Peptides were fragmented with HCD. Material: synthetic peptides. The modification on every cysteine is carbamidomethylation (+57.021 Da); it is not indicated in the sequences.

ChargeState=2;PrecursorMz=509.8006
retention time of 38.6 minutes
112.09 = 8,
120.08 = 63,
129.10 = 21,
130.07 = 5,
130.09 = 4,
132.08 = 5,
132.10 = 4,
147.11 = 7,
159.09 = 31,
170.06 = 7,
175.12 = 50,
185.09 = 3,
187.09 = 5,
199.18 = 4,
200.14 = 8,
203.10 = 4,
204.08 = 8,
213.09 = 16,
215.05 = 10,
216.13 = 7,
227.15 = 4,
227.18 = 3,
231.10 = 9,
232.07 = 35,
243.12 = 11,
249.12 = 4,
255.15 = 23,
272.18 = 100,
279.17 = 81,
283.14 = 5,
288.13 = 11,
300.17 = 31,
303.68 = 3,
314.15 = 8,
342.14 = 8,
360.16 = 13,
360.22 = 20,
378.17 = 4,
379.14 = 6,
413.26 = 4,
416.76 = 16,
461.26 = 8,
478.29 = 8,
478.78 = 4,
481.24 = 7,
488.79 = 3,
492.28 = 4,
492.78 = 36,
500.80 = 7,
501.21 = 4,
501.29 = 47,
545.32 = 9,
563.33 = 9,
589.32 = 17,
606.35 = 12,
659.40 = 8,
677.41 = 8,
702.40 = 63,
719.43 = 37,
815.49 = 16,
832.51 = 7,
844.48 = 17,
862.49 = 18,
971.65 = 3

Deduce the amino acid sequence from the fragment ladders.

The precursor ion at m/z 509.8006 carries charge 2+, so its neutral mass is 1017.587 Da.

The y ions, taken from the C-terminus, build up from water plus a proton (19.018):
y1 175.12: +156.10 = R
y3 478.29: +303.17 = a gap (could be F + R, in either order)
y4 606.35: +128.06 = Q
y5 719.43: +113.08 = L/I
y6 832.51: +113.08 = L/I
MH+ exceeds the last y ion by 186.08, corresponding to W

Series: b; read from: N-terminus; start: a proton (1.007):
b2 300.17: +299.16 = a gap (could be L/I + W, in either order)
b3 413.26: +113.09 = L/I
b ion 844.48: +431.22 = a gap of unknown composition
Delta mass, final b ion to full peptide (MH+ minus water): 156.10 = R

That gives WLLQ[303.17]R; these steps do not settle the rest. Read L as L or I.

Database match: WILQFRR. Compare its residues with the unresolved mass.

The gap of 303.17 is FR, calculated 303.170.
Its calculated mass is 1017.587 Da, and the precursor gives 1017.587.

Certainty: 0.98
Identified fragments:
175.12	y1
478.29	y3
606.35	y4
303.68	y4^2
719.43	y5
360.22	y5^2
832.51	y6
416.76	y6^2
300.17	b2
413.26	b3
844.48	b6
461.26	y3-17
589.32	y4-17
702.40	y5-17
815.49	y6-17
272.18	a2
500.80	parent-18^2
501.29	parent-17^2
199.18	internal IL-28
227.18	internal IL
545.32	internal LQFR
112.09	immonium R-17
120.08	immonium F
159.09	immonium W